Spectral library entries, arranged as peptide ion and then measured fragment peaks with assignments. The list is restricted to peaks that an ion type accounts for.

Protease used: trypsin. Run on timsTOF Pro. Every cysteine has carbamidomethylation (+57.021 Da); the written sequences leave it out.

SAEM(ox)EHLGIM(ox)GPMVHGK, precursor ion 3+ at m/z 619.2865
341.189	100	y3
440.258	32	y4
571.308	40	y5
646.828	35	y12++
668.354	53	y6
725.371	34	y7
807.357	52	b8-CH4SO
808.406	62	y8-CH4SO
871.360	25	b8
872.413	51	y8
1633.775	53	y15-CH4SO
Conf.: 0.99

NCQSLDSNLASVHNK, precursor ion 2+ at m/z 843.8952
247.084	5	a2
275.077	5	b2
398.208	7	y3
472.162	5	b4-H2O
490.170	4	b4
542.768	5	y10++
584.321	5	y5
585.240	5	b5-H2O
603.262	4	b5
637.341	4	y6-H2O
655.348	7	y6
697.852	6	y13-H2O++
706.850	6	y13++
718.277	3	b6
768.445	4	y7
969.512	15	y9
1084.530	6	y10
1197.631	17	y11
1572.735	15	y14
1686.779	100	parent
Conf.: 0.99